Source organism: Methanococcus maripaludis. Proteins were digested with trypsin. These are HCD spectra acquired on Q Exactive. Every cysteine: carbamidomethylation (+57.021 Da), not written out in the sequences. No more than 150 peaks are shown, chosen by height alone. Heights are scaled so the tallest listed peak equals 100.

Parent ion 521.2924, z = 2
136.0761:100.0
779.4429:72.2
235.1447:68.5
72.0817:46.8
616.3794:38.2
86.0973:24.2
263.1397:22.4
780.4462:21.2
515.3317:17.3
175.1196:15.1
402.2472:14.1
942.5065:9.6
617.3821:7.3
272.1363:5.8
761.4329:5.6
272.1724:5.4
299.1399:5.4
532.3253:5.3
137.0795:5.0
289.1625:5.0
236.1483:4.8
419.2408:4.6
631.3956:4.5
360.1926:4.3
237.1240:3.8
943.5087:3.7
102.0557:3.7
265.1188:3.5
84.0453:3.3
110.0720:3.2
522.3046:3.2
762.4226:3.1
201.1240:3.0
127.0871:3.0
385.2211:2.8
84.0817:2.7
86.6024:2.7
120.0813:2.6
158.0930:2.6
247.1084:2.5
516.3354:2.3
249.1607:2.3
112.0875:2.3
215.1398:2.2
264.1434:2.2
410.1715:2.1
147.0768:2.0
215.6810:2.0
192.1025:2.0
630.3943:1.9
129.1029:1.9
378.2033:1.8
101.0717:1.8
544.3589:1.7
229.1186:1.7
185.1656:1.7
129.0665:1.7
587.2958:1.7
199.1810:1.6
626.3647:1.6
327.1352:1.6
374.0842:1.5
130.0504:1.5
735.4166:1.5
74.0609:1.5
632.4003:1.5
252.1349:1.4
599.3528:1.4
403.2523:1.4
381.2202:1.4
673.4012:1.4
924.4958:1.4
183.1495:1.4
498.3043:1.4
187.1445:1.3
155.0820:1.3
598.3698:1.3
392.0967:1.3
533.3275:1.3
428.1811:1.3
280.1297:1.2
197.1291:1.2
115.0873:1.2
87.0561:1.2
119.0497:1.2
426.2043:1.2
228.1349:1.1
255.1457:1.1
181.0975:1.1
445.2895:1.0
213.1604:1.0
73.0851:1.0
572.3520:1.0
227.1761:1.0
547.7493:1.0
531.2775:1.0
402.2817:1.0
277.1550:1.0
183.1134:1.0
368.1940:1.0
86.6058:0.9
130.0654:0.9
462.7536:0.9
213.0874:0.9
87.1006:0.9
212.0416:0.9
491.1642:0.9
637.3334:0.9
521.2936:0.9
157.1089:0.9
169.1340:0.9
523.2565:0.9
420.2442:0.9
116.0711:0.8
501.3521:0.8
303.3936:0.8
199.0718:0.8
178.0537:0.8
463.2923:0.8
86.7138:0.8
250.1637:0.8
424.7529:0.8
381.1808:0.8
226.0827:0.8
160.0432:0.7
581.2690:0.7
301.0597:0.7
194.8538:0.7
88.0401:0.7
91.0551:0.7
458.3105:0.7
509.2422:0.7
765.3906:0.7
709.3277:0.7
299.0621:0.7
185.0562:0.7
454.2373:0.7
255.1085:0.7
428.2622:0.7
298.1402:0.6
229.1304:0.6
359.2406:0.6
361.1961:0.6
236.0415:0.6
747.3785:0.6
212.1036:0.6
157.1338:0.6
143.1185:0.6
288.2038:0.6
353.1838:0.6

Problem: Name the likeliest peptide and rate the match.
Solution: VYYTLINR (0.99)

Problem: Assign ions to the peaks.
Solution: 72.0817: imm. V | 73.0851: imm. V isotope | 74.0609: imm. T | 86.0973: imm. L/I | 87.0561: imm. N | 112.0875: imm. R-NH3 | 136.0761: imm. Y | 137.0795: imm. Y isotope | 157.1089: y_1-H2O | 158.0930: y_1-NH3 | 175.1196: y_1 | 187.1445: int. TL-CO | 197.1291: int. TL-H2O | 199.1810: int. LI-CO | 215.1398: int. TL | 227.1761: int. LI | 228.1349: int. IN | 235.1447: a_2 | 236.1483: a_2 isotope | 237.1240: int. YT-CO | 247.1084: int. YT-H2O | 263.1397: b_2 | 264.1434: b_2 isotope | 265.1188: int. YT | 272.1363: y_2-NH3 | 289.1625: y_2 | 299.1399: int. YY-CO | 327.1352: int. YY | 360.1926: int. YTL-H2O | 361.1961: int. YTL-H2O isotope | 378.2033: int. YTL | 381.2202: y_6-H2O 2+ | 385.2211: y_3-NH3 | 402.2472: y_3 | 403.2523: y_3 isotope | 410.1715: int. YYT-H2O | 426.2043: b_3 | 428.1811: int. YYT | 462.7536: y_7-H2O 2+ | 498.3043: y_4-NH3 | 509.2422: b_4-H2O | 515.3317: y_4 | 516.3354: y_4 isotope | 521.2936: prec 2+ | 598.3698: y_5-H2O | 599.3528: y_5-NH3 | 616.3794: y_5 | 617.3821: y_5 isotope | 735.4166: b_6-H2O | 761.4329: y_6-H2O | 762.4226: y_6-NH3 | 779.4429: y_6 | 780.4462: y_6 isotope | 924.4958: y_7-H2O | 942.5065: y_7 | 943.5087: y_7 isotope

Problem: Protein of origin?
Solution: 2-phosphoglycerate kinase (pgk2, Q6LXC1), residues 67 to 74.